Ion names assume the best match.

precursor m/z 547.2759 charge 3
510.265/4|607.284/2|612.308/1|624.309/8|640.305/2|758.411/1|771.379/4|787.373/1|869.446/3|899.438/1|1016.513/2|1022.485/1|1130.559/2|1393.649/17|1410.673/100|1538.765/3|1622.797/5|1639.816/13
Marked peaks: 1410.673 [y(11)]; 1393.649 [y(11)-NH3]; 1639.816 [prec]; 624.309 [y(5)]; 510.265 [y(4)]; 771.379 [y(6)]; 1538.765 [y(12)]; 869.446 [b(7)]; 640.305 [internal PREEQ]; 1016.513 [b(8)]; 607.284 [y(5)-NH3]; 1130.559 [b(9)]; 787.373 [internal PREEQF]; 899.438 [y(7)]
Call: TKPREEQFNSTFR
Estimated probability: 0.99
Mods: none
Elemental formula: C71H110N22O23
Precursor mass error: -3.4 ppm
Intensity explained: 95%
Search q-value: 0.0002
Observed mass: 1638.806 Da
Residues the ladder does not order: P3-E6, S10-R13

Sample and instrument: In terms of species, the sample is from Mus musculus. Sample conditions: treatment: proximity-dependent biotinylation of Lima1 interactors; extract: anti-biotin antibody enrichment of biotinylated peptides. Enzyme used for proteolysis: trypsin. Data were collected on timsTOF Pro. Fragment peaks have been charge-reduced to 1+ wherever their charge could be determined.